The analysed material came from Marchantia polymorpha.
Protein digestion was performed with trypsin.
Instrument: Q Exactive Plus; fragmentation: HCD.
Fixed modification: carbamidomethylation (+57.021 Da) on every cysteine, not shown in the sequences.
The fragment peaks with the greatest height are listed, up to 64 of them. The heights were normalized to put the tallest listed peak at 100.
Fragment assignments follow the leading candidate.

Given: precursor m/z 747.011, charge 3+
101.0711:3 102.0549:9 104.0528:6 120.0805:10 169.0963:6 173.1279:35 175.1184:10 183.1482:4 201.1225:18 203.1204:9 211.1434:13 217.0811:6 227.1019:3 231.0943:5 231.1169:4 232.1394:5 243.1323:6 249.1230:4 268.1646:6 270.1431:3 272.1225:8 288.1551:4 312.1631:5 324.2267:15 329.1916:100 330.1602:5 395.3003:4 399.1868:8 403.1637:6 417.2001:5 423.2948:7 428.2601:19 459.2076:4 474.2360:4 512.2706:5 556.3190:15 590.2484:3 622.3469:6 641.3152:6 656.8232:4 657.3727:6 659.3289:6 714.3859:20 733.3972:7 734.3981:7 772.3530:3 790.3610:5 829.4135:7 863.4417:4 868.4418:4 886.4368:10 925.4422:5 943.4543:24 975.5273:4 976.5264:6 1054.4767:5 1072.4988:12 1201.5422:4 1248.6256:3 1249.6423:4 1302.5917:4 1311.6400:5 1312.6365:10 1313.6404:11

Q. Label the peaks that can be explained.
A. 175.1184 y1 +R, 232.1394 y2 +G, 329.1916 y3 +P, 428.2601 y4 +V, 556.3190 y5 +Q, 657.3727 y6 +T, 714.3859 y7 +G, 829.4135 y8 +D, 886.4368 y9 +G, 943.4543 y10 +G, 1072.4988 y11 +E, 1201.5422 y12 +E, 1302.5917 y13 +T, 201.1225 b2 +SL, 288.1551 b3 +S, 417.2001 b4 +E, 659.3289 b6 +LE, 790.3610 b7 +M, 312.1631 y3-NH3, 925.4422 y10-H2O, 1054.4767 y11-H2O, 270.1431 b3-H2O, 399.1868 b4-H2O, 512.2706 b5-H2O, 641.3152 b6-H2O, 772.3530 b7-H2O, 173.1279 a2, 217.0811 internal SE, 243.1323 internal EL, 249.1230 internal FT, 459.2076 internal SELE, 101.0711 immonium Q, 102.0549 immonium E, 104.0528 immonium M, 120.0805 immonium F

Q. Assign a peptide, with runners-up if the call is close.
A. {"SLSELEMFTEEGGDGTQVPGR": "99%"}